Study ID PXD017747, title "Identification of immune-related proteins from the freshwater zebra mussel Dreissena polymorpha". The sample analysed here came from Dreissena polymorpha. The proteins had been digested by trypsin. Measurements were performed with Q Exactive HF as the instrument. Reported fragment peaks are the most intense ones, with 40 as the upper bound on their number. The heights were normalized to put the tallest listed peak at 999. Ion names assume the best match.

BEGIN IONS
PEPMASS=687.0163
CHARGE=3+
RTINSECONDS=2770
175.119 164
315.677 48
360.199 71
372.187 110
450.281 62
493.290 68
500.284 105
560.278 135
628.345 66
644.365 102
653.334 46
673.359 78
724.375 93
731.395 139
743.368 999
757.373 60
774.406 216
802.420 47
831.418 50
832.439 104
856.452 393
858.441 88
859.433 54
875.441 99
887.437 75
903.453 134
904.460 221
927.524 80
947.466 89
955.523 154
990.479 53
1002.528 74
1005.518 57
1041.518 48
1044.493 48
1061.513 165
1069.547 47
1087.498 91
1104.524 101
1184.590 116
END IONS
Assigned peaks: 175.119 -> y1; 493.290 -> y3; 315.677 -> y4^2; 774.406 -> y6; 875.441 -> y7; 990.479 -> y8; 1104.524 -> y9; 653.334 -> y16^3; 500.284 -> b4; 628.345 -> b5; 743.368 -> b6; 372.187 -> b6^2; 856.452 -> b7; 955.523 -> b8; 1069.547 -> b9; 1184.590 -> b10; 757.373 -> y6-17; 1087.498 -> y9-17; 927.524 -> a8
Peptide: TRLEQDIVNDTSGHFK[Carbamyl]R
Estimated probability: 80%
Precursor neutral mass: 2058.027 Da